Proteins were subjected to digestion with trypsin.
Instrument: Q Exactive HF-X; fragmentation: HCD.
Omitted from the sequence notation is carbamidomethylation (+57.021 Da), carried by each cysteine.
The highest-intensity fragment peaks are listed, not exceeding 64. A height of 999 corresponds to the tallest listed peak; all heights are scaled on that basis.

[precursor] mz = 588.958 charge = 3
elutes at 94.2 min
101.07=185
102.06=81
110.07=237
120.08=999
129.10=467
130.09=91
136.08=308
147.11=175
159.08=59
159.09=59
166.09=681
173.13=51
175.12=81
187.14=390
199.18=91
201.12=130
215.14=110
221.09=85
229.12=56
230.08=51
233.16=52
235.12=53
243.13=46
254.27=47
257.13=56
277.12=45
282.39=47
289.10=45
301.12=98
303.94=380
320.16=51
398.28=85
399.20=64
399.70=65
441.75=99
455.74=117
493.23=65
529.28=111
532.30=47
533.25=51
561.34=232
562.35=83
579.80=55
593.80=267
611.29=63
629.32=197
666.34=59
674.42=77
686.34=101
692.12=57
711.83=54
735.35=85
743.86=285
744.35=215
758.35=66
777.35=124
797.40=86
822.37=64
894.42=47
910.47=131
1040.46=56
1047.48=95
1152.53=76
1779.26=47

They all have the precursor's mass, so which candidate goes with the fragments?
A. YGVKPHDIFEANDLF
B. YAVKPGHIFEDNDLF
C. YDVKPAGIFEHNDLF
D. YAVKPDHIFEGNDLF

Choice A (YGVKPHDIFEANDLF).

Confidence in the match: very strong
Ion assignments:
102.06 → immonium E
110.07 → immonium H
120.08 → immonium F
136.08 → immonium Y
166.09 → y1
201.12 → DI-CO internal
221.09 → b2
229.12 → DI internal
230.08 → ND internal
235.12 → PH internal
277.12 → FE internal
301.12 → AND internal
320.16 → b3
399.20 → b7^2
399.70 → b7^2 isotope
455.74 → b8^2
529.28 → b9^2
593.80 → b10^2
629.32 → b11^2
686.34 → b12^2
735.35 → b13-NH3^2
743.86 → b13^2
797.40 → b7
910.47 → b8